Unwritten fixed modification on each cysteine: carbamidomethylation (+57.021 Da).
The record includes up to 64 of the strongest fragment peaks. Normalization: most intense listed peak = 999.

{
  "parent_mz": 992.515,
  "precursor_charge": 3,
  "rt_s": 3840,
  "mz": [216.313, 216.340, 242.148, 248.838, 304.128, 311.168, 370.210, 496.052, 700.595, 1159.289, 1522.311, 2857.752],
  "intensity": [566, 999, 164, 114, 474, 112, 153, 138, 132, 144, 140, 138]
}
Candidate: LQQLGEAHQAQTEALRQELAEAVASQR 0.60
Neutral mass: 2974.523 Da
Annotation: [(242.148, "b2+"), (370.210, "b3+")]

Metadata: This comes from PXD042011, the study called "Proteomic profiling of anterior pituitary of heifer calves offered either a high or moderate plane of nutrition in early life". The biological source of the sample is Bos taurus. The study asks how an enhanced plane of nutrition in early life affects the anterior pituitary proteome of heifer calves. Calves were fed a high or moderate plane of nutrition from 3 to 21 weeks of age. Anterior pituitary tissue was then harvested for label-free proteomics. Sample details: material: anterior pituitary; time: 21 weeks of age. Cleavage enzyme: trypsin. Precursors were fragmented using HCD; instrument: Q Exactive HF.